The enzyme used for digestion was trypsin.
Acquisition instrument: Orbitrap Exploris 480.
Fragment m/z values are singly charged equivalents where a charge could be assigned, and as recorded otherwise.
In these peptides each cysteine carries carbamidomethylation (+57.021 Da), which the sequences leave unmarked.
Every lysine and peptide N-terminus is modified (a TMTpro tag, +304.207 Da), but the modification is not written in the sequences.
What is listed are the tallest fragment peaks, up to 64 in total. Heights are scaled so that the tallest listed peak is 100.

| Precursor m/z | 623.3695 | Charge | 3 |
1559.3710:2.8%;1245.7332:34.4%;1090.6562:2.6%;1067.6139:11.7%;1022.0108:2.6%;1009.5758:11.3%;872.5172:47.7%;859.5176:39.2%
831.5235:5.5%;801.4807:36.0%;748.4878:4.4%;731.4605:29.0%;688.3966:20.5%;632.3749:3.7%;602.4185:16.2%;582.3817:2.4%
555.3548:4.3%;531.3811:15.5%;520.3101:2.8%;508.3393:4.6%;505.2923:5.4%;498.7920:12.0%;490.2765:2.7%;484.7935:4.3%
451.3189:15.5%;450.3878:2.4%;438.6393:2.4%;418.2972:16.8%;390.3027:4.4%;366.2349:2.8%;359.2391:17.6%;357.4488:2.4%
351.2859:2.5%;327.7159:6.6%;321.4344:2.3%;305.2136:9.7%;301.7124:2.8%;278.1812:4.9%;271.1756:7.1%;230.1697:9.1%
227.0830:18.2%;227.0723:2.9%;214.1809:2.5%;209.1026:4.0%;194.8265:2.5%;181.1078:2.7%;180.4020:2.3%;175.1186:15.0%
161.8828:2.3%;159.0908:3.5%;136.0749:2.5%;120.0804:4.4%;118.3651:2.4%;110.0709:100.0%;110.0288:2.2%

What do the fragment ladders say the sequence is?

Charge 3+ and m/z 623.3695 put the neutral mass of the precursor at 1867.087 Da.

In the y series, reading runs from the C-terminus and begins at water plus a proton (19.018):
y1 175.1186: +156.1008 = R
y3 359.2391: +184.1205 = a gap, perhaps A + L/I
y ion 688.3966: +329.1575 = a gap that this step does not resolve
y ion 801.4807: +113.0841 = L/I
y ion 872.5172: +71.0365 = A
y ion 1009.5758: +137.0586 = H
Last y -> MH+ (whole peptide): 858.52 = a gap that this step does not resolve

b ladder, read from the N-terminal end, beginning with a proton (1.007):
b1 418.2972: +417.2899 = L/I with the terminal +304.21
b2 531.3811: +113.0839 = L/I
b3 602.4185: +71.0374 = A
b4 731.4605: +129.0420 = E
b5 859.5176: +128.0571 = Q
b7 1067.6139: +208.0963 = a gap, perhaps A + H

From these steps alone: LLAEQHAL[gap 329.1575][gap 184.1205]R. Read L as L or I.

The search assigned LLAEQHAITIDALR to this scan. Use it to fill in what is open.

329.1575 Da is TID, whose residues add up to 329.159.
184.1205 Da is AL, whose residues add up to 184.121.
The peptide's calculated mass is 1867.085 Da.

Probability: 99%
What each peak is: 110.0709 immonium H | 175.1186 y1 | 181.1078 internal HA-CO | 209.1026 internal HA | 271.1756 y2-NH3 | 305.2136 intact tag | 359.2391 y3 | 390.3027 a1 | 418.2972 b1 | 490.2765 b6-NH3^2+ | 498.7920 b6^2+ | 505.2923 y9^2+ | 531.3811 b2 | 602.4185 b3 | 632.3749 b9-H2O^2+ | 688.3966 y6 | 731.4605 b4 | 801.4807 y7 | 831.5235 a5 | 859.5176 b5 | 872.5172 y8 | 1009.5758 y9 | 1067.6139 b7